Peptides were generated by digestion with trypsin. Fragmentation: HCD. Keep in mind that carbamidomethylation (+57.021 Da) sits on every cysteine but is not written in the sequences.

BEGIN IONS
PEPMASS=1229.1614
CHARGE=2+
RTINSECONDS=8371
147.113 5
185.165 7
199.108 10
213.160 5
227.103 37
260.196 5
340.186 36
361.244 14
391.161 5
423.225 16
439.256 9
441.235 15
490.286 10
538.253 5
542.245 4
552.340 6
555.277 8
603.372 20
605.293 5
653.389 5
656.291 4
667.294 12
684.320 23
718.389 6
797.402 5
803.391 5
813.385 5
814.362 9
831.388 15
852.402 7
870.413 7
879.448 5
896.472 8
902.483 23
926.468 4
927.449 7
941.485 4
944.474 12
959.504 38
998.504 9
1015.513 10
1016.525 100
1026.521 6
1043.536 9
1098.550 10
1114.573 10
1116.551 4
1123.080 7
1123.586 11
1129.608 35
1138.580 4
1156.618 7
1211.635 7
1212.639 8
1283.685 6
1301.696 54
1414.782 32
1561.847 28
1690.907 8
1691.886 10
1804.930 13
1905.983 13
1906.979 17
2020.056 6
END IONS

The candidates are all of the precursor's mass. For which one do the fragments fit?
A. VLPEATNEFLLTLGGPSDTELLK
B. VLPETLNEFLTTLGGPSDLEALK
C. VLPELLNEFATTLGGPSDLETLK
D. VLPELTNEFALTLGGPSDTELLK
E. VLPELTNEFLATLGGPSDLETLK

The peptide is VLPELTNEFLATLGGPSDLETLK (E). Matched b and y ions: 12 for A, 15 for B, 15 for C, 21 for D and 23 for E.

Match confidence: near certain
Ion assignments:
y1 147.113
y2 260.196
y3 361.244
y4 490.286
y5 603.372
y8 902.483
y9 959.504
y10 1016.525
y11 1129.608
y13 1301.696
y14 1414.782
y15 1561.847
y16 1690.907
y17 1804.930
y18 1905.983
y21^2 1123.080
b2 213.160
b4 439.256
b5 552.340
b6 653.389
b8 896.472
b9 1043.536
b10 1156.618
y9-H2O 941.485
y10-H2O 998.504
y12-H2O 1212.639
y13-H2O 1283.685
y21-NH3^2 1114.573
b8-NH3 879.448
b9-NH3 1026.521
a2 185.165
int. PE-CO 199.108
int. PE 227.103
int. LPE 340.186
int. NEF 391.161
int. PELT 441.235
int. PSDLE 542.245
int. PELTN 555.277
int. PELTNE 684.320
y21^2 iso1 1123.586
y18 iso1 1906.979